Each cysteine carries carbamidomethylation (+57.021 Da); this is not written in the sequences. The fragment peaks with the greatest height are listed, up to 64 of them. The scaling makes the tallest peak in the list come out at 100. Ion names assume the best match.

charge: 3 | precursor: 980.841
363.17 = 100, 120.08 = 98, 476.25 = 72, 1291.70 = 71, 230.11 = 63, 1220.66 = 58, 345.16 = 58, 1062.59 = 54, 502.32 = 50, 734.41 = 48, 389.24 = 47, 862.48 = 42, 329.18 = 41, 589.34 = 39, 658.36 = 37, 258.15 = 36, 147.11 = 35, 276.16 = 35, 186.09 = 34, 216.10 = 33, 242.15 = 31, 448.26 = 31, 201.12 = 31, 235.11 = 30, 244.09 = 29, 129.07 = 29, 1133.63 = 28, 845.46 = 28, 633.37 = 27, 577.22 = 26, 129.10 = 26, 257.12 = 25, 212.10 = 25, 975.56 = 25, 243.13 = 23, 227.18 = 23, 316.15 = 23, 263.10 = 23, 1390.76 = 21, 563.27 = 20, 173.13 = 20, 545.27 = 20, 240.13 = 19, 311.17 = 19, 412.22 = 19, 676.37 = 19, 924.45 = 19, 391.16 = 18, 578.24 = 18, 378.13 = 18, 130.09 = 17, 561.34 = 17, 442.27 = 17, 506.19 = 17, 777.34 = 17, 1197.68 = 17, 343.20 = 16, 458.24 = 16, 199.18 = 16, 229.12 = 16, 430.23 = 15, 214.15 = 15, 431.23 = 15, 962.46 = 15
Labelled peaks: 147.11 [y1 +K], 276.16 [y2 +E], 389.24 [y3 +L], 502.32 [y4 +L], 633.37 [y5 +M], 734.41 [y6 +T], 862.48 [y7 +Q], 975.56 [y8 +I], 1062.59 [y9 +S], 1133.63 [y10 +A], 1220.66 [y11 +S], 1291.70 [y12 +A], 1390.76 [y13 +V], 235.11 [b2 +FS], 363.17 [b3 +Q], 476.25 [b4 +I], 589.34 [b5 +L], 676.37 [b6 +S], 129.10 [y1-H2O], 130.09 [y1-NH3], 258.15 [y2-H2O], 345.16 [b3-H2O], 458.24 [b4-H2O], 658.36 [b6-H2O], 448.26 [a4], 561.34 [a5], 129.07 [internal AG], 173.13 [internal LS-CO], 186.09 [internal GQ], 199.18 [internal IL-CO], 201.12 [internal LS], 212.10 [internal QT-H2O], 214.15 [internal QI-CO], 216.10 [internal SQ], 227.18 [internal IL], 229.12 [internal LD], 230.11 [internal QT], 242.15 [internal QI], 243.13 [internal LE], 244.09 [internal DQ], 257.12 [internal QAG], 263.10 [internal DF], 311.17 [internal SQI-H2O], 316.15 [internal SLD], 329.18 [internal SQI], 343.20 [internal IQT], 378.13 [internal DFD], 391.16 [internal FDQ], 430.23 [internal SIQT], 442.27 [internal SQIL], 506.19 [internal DFDQ], 120.08 [F immonium]
Candidate sequences:
1. FSQILSLDFDQAGQVASASIQTMLLEK [99%]
Chemical formula: C130H210N32O43S; Calculated mass: 2939.4950 Da; Intensity explained: 88%; Backbone bonds with an ion: 18 of 26

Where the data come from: Sample: Homo sapiens. Conditions of this sample: strain: MDA-MB-468; material: cell lysate; extract: anti-Flag immunopurification, on-bead digest. Proteins were digested with trypsin. Note that the data were acquired on Q Exactive Plus with HCD fragmentation.